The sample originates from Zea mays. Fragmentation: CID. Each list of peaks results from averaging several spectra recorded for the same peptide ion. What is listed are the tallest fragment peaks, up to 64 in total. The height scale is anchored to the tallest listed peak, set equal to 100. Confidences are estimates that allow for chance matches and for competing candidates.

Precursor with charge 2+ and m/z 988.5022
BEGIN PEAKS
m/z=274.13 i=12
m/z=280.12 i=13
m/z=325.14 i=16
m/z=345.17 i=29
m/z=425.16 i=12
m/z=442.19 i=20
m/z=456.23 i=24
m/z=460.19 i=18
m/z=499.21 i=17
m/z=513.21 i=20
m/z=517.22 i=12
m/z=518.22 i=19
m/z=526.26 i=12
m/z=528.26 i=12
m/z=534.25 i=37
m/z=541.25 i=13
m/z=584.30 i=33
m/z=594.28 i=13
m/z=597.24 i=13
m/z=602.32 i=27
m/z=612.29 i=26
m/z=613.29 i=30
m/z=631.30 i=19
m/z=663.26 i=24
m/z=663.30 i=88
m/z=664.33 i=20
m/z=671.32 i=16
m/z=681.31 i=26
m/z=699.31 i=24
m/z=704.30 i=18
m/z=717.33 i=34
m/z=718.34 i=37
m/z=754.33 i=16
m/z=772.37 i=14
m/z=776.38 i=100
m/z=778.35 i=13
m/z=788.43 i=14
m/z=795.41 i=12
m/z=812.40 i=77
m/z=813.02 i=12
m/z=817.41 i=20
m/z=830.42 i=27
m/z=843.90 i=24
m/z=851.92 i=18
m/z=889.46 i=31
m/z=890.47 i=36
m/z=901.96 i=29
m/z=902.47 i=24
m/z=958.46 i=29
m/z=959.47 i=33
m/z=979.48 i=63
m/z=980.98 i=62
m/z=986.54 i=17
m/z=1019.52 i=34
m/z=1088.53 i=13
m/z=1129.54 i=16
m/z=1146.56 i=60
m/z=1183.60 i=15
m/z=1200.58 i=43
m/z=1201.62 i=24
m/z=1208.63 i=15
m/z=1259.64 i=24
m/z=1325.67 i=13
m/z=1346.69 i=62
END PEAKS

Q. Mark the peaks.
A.
ion	m/z
b3	274.13
b4	345.17
b5-H2O	442.19
b5	460.19
b6-H2O	499.21
b6	517.22
y4	534.25
b7-H2O	612.29
y5	663.30
b8-H2O	699.31
b8	717.33
y6	776.38
b9-H2O	812.40
b9	830.42
y15 2+	851.92
y7	889.46
b10	958.46
b10 M+1	959.47
precursor-H2O 2+	979.48
y9-NH3	1129.54
y9	1146.56
b12-NH3	1183.60
b12	1200.58
y10	1259.64
y11	1346.69

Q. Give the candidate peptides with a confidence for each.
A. SSVADGLSIQEILENWSK (prob. 99%)

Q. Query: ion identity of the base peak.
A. m/z 776.38 corresponds to y6, i.e. the last 6 residues (LENWSK), charge 1+.

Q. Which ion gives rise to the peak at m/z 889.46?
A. For m/z 889.46, the assignment is y7: the last 7 residues (ILENWSK), charge 1+.

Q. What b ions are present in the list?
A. b3, b4, b5, b6, b8, b9, b10 and b12.